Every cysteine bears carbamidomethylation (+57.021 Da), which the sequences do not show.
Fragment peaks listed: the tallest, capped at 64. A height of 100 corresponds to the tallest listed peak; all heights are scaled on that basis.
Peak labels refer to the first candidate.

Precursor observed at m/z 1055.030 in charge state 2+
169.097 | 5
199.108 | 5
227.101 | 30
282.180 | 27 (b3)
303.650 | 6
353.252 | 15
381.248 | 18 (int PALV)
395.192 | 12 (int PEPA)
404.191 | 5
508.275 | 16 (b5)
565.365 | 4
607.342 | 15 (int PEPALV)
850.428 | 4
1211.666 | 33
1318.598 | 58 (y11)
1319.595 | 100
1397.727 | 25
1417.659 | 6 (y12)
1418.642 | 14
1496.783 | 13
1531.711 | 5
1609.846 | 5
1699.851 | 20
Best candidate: ALPEPALVPEVAEWSDTER [about even, 60%]

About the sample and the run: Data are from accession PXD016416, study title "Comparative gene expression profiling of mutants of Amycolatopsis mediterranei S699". Sample: Amycolatopsis mediterranei S699. Cells lysed in SDS/DTT buffer with heat-freeze cycles and bead beating, acetone/TCA precipitation, trypsin digestion (in-solution or in-gel), nanoLC C18 reversed-phase with data-dependent MS/MS on an Orbitrap. The sample: material: cells. Protease for the digest: trypsin. Measurements were performed with Q Exactive as the instrument.